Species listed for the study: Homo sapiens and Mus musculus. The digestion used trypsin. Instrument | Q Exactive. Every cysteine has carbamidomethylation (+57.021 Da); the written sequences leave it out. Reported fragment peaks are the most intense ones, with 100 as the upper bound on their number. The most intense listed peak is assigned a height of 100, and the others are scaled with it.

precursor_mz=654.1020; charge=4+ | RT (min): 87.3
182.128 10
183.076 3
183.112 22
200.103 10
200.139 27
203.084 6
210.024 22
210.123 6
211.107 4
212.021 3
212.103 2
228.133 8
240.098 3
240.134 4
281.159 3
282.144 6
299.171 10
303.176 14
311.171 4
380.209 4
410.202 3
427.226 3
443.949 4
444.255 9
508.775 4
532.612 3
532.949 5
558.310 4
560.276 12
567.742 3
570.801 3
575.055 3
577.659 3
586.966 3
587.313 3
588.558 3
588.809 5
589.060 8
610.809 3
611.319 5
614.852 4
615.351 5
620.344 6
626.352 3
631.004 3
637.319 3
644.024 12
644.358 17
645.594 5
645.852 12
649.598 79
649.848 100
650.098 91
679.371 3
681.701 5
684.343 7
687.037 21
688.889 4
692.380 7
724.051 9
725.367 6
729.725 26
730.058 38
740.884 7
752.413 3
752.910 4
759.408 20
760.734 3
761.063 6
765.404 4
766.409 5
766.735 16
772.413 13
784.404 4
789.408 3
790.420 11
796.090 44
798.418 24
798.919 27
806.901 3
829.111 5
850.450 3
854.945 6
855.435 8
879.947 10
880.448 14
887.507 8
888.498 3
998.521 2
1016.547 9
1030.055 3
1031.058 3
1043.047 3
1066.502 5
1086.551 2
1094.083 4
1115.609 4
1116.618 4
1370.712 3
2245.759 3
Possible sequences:
  QVAQQEAQRAQFLVEKAKQEQR, 99%
Chemical formula: C111H185N37O36 | Mass error: +0.2 ppm | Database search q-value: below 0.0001 | Protein: Prohibitin-2 (PHB2, Q99623) | Measured neutral mass: 2612.379 Da
Labelled peaks: 200.103 int(AQ), 200.139 a2, 210.123 b2-H2O, 211.107 b2-NH3, 228.133 b2, 281.159 b3-H2O, 282.144 b3-NH3, 299.171 b3, 303.176 y2, 380.209 y6(2+), 410.202 b4-NH3, 427.226 b4, 444.255 y7(2+), 508.775 y8(2+), 558.310 y9(2+), 560.276 y4, 577.659 y14(3+), 610.809 b11-H2O(2+), 614.852 y10(2+), 615.351 y10(2+) isotope, 620.344 y15(3+), 644.024 y16(3+), 644.358 y16(3+) isotope, 649.598 p-H2O(4+), 649.848 p-NH3(4+), 650.098 p-NH3(4+) isotope, 687.037 y17(3+), 729.725 y18(3+), 730.058 y18(3+) isotope, 740.884 b13-H2O(2+), 752.413 y12(2+), 752.910 y12(2+) isotope, 759.408 y6, 772.413 y19(3+), 790.420 b14-H2O(2+), 796.090 y20(3+), 829.111 y21(3+), 854.945 b15-H2O(2+), 855.435 b15-NH3(2+), 887.507 y7, 1016.547 y8, 1030.055 y17(2+), 1094.083 y18(2+), 1115.609 y9, 1116.618 y9 isotope